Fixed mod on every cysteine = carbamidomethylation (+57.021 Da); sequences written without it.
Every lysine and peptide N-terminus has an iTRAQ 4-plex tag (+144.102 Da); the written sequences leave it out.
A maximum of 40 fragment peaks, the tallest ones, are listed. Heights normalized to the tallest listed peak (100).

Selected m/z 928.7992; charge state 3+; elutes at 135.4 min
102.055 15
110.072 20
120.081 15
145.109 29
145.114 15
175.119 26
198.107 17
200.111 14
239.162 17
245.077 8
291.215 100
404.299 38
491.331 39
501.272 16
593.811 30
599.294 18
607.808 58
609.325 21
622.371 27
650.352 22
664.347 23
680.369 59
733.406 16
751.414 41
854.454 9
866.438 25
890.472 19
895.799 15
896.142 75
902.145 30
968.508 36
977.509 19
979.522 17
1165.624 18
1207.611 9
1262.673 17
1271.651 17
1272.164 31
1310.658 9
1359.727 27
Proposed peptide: RMS(ph)LEGREELPPSVLDEMSLK
Probability: 0.99
Other candidates: none
Chemical formula: C110[13C]6H199N30[15N]2O40PS2 | Calculated monoisotopic mass: 2783.3842 Da | Error: -3.0 ppm | Protein match: Caspase-8 (Casp8, O89110) | Protein positions: 186-206
Peak assignments: 291.22 is y_1, 896.14 is parent-H3PO4+++, 680.37 is y_11++, 607.81 is b_9-H3PO4++, 751.41 is y_5, 491.33 is y_3, 404.30 is y_2, 968.51 is b_16-H3PO4++, 145.11 is tag ion, 1359.73 is y_11, 622.37 is y_4, 866.44 is y_6, 664.35 is b_10-H3PO4++, 609.33 is int. PPSVLD, 1165.62 is y_9, 979.52 is y_7, 1262.67 is y_10, 733.41 is y_5-H2O, 501.27 is b_3-H3PO4, 102.06 is imm. E, 854.45 is b_14-H3PO4++, 245.08 is int. DE

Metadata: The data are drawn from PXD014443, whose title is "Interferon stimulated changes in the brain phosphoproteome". In terms of species, the sample is from Mus musculus. Conditions of this sample: material: primary astrocytes; extract: singly phosphorylated peptides; fraction: 2. The proteins underwent trypsin digestion. The mass spectrometer was Q Exactive.